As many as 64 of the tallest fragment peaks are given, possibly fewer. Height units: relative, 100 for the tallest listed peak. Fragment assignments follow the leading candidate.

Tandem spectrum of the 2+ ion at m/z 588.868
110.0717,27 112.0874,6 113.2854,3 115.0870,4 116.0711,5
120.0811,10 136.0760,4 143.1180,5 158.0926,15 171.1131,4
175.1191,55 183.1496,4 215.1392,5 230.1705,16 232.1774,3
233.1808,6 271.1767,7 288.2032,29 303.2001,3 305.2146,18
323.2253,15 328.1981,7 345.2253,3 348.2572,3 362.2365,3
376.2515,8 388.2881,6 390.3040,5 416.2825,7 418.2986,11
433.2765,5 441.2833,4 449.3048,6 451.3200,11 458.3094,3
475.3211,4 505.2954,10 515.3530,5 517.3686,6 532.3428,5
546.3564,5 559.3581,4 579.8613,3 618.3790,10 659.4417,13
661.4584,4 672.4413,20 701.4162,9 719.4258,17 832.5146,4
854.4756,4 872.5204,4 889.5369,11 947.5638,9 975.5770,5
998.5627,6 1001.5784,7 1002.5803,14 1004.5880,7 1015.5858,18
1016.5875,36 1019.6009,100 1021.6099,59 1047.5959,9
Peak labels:
mz,ion
175.1191,y1+
288.2032,y2+
345.2253,y3+
458.3094,y4+
559.3581,y5+
672.4413,y6+
376.2515,b1+
505.2954,b2+
618.3790,b3+
719.4258,b4+
832.5146,b5+
889.5369,b6+
158.0926,y1-NH3+
271.1767,y2-NH3+
328.1981,y3-NH3+
441.2833,y4-NH3+
701.4162,b4-H2O+
348.2572,a1+
579.8613,precursor-H2O++
112.0874,Imm-R-NH3
305.2146,tag ion
Possible peptides:
1) [+304.2071]-AELTLGLR (99%)
Formula: C46[13C]7H94N12[15N]2O15
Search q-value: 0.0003
Protein's organism: Homo sapiens
Neutral mass: 1175.721 Da
Order taken from the database: none

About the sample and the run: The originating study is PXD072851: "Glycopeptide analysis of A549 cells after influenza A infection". Conditions of this sample: organism: Homo sapiens; influenza A virus; strain: A549; material: cells; fraction: F14. Enzyme: trypsin. Fragment ions were generated by HCD.